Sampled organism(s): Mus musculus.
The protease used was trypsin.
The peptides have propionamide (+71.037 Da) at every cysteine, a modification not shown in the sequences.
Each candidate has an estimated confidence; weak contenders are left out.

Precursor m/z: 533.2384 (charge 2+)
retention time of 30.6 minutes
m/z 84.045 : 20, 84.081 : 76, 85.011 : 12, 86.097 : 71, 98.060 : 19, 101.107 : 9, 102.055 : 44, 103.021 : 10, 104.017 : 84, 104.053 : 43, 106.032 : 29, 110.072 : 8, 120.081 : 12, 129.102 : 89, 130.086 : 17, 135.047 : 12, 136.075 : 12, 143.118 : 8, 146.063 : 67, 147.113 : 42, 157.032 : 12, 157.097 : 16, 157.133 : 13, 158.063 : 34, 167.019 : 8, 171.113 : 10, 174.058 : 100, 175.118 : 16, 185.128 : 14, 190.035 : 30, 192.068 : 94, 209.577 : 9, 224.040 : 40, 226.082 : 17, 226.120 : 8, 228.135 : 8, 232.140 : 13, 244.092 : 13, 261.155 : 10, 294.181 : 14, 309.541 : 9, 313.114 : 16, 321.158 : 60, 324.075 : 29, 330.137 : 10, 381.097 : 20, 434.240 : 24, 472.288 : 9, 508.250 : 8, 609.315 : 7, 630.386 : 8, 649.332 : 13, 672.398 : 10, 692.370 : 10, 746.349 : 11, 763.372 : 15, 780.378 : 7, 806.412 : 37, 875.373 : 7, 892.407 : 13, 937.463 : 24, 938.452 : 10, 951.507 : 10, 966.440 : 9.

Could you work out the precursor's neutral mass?
Mass (neutral) 1064.462 Da, computed as (m/z − 1.00728) × 2.

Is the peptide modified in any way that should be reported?
Yes. On the peptide: acetylation on the N-terminus.

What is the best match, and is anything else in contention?
1. (+42.01)-MENSQLCK - 0.99

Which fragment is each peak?
imm. E-18 = 84.05, imm. K-17 = 84.08, imm. L/I = 86.10, imm. K = 101.11, imm. E = 102.06, imm. M = 104.05, y1-18 = 129.10, y1-17 = 130.09, a1 = 146.06, y1 = 147.11, b1 = 174.06, y2 = 321.16, int. NSQ = 330.14, y3 = 434.24, y5 = 649.33, y6-17 = 746.35, y6 = 763.37, y7 = 892.41

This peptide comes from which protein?
Heterogeneous nuclear ribonucleoprotein A0 (Hnrnpa0, Q9CX86), residues 1 to 8.